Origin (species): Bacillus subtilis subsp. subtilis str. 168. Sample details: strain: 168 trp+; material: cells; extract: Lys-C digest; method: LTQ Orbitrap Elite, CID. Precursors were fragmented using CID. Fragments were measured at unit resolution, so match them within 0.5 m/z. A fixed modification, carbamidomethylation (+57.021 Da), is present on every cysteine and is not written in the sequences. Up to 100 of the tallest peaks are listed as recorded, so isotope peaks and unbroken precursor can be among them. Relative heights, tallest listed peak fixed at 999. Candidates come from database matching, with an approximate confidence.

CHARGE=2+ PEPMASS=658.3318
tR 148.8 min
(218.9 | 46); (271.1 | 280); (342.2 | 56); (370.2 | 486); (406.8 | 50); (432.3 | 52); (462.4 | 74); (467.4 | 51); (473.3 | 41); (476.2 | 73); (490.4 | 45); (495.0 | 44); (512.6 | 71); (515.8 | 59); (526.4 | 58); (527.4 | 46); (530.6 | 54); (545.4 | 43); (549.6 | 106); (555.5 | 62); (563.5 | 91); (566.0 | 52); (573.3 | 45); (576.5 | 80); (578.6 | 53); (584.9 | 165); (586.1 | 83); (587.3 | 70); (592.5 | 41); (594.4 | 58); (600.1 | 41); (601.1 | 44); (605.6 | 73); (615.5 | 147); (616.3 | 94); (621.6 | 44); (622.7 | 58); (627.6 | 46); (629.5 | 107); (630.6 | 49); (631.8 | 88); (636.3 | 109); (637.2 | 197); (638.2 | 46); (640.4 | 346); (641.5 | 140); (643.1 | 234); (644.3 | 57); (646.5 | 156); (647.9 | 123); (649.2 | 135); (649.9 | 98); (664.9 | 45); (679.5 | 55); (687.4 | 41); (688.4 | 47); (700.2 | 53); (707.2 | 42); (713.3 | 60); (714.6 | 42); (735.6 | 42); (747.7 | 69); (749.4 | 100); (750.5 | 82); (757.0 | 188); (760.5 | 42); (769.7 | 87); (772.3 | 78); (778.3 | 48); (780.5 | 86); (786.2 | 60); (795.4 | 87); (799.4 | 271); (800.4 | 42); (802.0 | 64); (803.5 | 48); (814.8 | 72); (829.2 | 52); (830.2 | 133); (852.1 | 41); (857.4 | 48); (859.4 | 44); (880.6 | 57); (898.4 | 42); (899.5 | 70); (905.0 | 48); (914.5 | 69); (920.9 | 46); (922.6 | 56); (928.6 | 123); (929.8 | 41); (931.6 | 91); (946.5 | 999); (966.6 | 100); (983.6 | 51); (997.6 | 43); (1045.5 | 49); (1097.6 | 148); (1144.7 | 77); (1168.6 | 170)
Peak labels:
| m/z | ion |
|---|---|
| 637.2 | y6+ |
| 946.5 | y9+ |
| 1045.5 | y10+ |
| 1144.7 | y11+ |
| 271.1 | b2+ |
| 370.2 | b3+ |
| 467.4 | b4+ |
| 679.5 | b6+ |
| 780.5 | b7+ |
| 966.6 | b9+ |
| 1097.6 | b10+ |
| 1168.6 | b11+ |
| 342.2 | a3+ |
| 649.2 | parent-H2O++ |
| 638.2 | y6+ 13C |
Call: [Carbamyl]-QVVPVLTDAMAE
Posterior probability: 0.90
Molecular formula: C56H94N14O20S | Intensity explained: 31% | Bonds covered: 9 of 11 | Organism: Bacillus subtilis | Neutral mass: 1314.649 Da | Order not shown by the fragments: V5-L6, D8-A9